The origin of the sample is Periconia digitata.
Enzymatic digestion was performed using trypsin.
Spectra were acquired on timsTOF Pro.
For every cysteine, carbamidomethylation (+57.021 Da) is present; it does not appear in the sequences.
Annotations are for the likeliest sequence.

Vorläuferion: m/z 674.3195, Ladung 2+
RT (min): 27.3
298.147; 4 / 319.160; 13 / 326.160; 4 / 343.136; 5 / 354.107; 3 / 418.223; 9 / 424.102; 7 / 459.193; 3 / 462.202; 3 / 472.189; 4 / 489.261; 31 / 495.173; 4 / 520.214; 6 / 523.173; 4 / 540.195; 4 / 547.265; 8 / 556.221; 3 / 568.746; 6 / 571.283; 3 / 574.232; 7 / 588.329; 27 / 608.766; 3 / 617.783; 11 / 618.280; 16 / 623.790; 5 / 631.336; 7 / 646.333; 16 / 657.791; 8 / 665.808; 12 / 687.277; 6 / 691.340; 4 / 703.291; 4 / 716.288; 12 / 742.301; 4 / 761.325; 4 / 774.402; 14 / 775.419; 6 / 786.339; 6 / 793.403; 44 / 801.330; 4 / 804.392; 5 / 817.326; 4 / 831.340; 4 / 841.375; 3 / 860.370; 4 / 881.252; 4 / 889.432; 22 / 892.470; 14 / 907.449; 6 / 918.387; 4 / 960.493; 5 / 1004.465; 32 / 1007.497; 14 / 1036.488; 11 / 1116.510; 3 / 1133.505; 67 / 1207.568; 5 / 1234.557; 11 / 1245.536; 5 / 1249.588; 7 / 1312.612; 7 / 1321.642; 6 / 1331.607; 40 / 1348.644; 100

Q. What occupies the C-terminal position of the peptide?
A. Lysine (K)

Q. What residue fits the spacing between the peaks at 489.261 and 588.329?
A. Peak-to-peak difference 99.068; matches valine (V), residue mass 99.068.

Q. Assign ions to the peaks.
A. 319.160 -> y3+, 418.223 -> y4+, 489.261 -> y5+, 588.329 -> y6+, 774.402 -> y7+, 889.432 -> y8+, 1004.465 -> y9+, 1133.505 -> y10+, 1234.557 -> y11+, 617.783 -> y11++, 574.232 -> b5+, 608.766 -> y11-H2O++, 556.221 -> b5-H2O+, 742.301 -> b6-H2O+, 841.375 -> b7-H2O+, 665.808 -> p-NH3++, 618.280 -> y11++ 13C

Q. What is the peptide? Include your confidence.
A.
1. LTEDDWVAVDGK	near certain, 99%

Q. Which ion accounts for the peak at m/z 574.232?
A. m/z 574.232 corresponds to b5+, i.e. the first 5 residues (LTEDD), charge 1+.